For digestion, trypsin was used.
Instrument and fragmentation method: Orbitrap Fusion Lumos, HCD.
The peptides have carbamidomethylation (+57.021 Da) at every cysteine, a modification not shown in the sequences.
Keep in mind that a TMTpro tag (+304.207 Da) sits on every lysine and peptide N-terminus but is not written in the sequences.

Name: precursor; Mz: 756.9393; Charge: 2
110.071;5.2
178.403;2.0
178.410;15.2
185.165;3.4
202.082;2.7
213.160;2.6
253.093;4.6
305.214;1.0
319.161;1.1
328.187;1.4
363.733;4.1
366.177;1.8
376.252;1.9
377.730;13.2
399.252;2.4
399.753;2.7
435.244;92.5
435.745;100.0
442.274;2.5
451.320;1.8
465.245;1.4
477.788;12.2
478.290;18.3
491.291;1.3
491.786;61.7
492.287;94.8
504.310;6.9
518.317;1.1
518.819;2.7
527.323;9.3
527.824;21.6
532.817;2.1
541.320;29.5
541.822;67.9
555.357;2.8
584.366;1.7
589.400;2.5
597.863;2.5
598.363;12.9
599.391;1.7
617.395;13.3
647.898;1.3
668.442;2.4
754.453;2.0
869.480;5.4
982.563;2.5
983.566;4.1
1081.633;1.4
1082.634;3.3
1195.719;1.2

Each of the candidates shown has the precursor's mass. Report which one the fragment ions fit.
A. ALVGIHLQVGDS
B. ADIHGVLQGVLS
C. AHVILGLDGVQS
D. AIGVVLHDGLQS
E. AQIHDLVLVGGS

AQIHDLVLVGGS, listed as E. Matched b and y fragment ions: 1 for A, 1 for B, 1 for C, 1 for D and 11 for E.

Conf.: almost certain, 99%
Peak annotations: y4 319.16, b1 376.25, b2 504.31, b3 617.40, b4 754.45, b5 869.48, b6 982.56, b6^2 491.79, b7 1081.63, b7^2 541.32, b8^2 597.86, y3-H2O 202.08, a3 589.40, internal DLV 328.19, internal IHD 366.18, internal HDLV 465.25, immonium H 110.07, tag ion 305.21